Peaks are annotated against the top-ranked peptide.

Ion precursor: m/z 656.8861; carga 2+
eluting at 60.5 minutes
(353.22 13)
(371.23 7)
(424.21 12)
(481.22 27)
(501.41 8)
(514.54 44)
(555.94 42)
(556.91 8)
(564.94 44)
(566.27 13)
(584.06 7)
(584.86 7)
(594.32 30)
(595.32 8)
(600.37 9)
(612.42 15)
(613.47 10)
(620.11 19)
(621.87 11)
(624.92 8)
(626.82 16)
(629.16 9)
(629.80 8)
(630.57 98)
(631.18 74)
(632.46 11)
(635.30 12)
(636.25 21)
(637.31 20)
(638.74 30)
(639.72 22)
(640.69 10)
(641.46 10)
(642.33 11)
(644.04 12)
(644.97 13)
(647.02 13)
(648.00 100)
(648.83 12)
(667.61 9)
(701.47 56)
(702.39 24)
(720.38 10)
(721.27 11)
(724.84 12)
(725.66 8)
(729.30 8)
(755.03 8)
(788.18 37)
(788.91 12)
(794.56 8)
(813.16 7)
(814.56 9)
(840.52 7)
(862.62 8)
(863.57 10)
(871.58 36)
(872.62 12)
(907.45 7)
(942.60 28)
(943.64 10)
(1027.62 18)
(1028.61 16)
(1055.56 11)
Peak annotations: 648.00 = prec-H2O++, 630.57 = y5+, 701.47 = y6+, 871.58 = y8+, 594.32 = b6-H2O+, 942.60 = y9+, 481.22 = b5-H2O+, 702.39 = y6+ isotope, 612.42 = b6+, 353.22 = b3-H2O+, 424.21 = b4-H2O+, 872.62 = y8+ isotope, 1055.56 = y10+, 943.64 = y9+ isotope, 814.56 = y7+, 501.41 = y4+, 907.45 = b9-H2O+
Shortlist:
1) EQIAGIAEIQLK, 0.99
Formula: C58H101N15O19
Calculated mass: 1311.7398 Da
Precursor error: +13.6 ppm
Share of listed intensity explained: 40%
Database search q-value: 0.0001
Neutral mass: 1311.758 Da
Stretches of unproven order: E1-Q2, I9-K12

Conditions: Conditions of this sample: organism: Azotobacter chroococcum; strain: NCIMB 8003; material: cells. The digesting enzyme was trypsin. Instrument: Orbitrap Fusion; fragmentation: CID. Fragment tolerance: 0.5 m/z.